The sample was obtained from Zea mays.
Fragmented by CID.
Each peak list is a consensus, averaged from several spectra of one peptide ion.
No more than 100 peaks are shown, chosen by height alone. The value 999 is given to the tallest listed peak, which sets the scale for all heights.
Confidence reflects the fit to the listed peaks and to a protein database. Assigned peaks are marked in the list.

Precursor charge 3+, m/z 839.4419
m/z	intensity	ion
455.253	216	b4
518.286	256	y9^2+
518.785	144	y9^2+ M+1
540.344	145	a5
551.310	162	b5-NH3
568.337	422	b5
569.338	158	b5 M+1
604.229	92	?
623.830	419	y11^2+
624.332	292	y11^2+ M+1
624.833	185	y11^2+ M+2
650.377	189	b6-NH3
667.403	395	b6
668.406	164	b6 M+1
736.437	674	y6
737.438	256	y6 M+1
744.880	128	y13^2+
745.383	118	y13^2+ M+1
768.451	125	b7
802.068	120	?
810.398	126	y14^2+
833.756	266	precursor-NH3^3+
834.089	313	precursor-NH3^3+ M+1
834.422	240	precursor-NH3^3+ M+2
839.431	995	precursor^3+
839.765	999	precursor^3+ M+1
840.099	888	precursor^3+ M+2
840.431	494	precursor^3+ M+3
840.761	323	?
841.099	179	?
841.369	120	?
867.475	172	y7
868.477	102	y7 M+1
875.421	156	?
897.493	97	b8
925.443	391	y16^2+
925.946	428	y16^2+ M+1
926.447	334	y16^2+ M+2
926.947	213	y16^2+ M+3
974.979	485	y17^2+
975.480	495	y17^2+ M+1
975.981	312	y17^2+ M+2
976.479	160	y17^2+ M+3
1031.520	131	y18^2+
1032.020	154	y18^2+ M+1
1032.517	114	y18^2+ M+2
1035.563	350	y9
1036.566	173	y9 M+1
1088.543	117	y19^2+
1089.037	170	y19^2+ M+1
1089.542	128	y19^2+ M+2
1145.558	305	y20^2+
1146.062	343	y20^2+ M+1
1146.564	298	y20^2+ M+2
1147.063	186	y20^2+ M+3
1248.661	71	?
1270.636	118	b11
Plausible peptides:
1. ILNNLVTEMNQPNPAMPLTLHR - high
Explained intensity: 93% | Cleavages seen: 12 of 21 | Residues whose order the peaks leave open: N10-Q11, P12-N13, P14-A15, P17-R22